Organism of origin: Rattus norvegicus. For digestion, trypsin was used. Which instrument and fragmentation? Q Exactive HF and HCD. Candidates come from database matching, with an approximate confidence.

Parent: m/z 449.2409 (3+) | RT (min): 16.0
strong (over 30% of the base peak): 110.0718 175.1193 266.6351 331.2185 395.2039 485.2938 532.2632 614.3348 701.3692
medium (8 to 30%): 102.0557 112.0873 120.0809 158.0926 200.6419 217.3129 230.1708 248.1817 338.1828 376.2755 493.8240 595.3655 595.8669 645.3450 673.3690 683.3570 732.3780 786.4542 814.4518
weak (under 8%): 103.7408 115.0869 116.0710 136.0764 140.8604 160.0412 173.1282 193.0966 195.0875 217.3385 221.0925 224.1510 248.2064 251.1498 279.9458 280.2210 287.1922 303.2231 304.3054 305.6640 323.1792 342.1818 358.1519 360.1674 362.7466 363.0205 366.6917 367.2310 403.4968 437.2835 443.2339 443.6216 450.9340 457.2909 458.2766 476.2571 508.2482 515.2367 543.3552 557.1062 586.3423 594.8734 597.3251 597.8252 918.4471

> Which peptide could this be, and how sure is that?
[TMT6plex]-TPGESLHGYR
Confidence: 99%
Next best: n/a

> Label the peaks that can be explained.
175.1193 y1, 338.1828 y2, 395.2039 y3, 532.2632 y4, 266.6351 y4(2+), 645.3450 y5, 323.1792 y5(2+), 732.3780 y6, 366.6917 y6(2+), 918.4471 y8, 508.2482 y9(2+), 331.2185 b1, 485.2938 b3, 614.3348 b4, 701.3692 b5, 814.4518 b6, 476.2571 b7(2+), 158.0926 y1-NH3, 515.2367 y4-NH3, 683.3570 b5-H2O, 303.2231 a1, 457.2909 a3, 586.3423 a4, 673.3690 a5, 786.4542 a6, 443.2339 precursor-H2O(3+), 193.0966 int GY-CO, 195.0875 int HG, 221.0925 int GY, 251.1498 int LH, 358.1519 int HGY, 102.0557 E immonium, 110.0718 H immonium, 112.0873 R-NH3 immonium, 136.0764 Y immonium, 230.1708 whole tag

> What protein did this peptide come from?
Transmembrane protein 214 (Tmem214, A1L1L2), residues 209 to 218.

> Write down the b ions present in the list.
b1, b3, b4, b5, b6 and b7.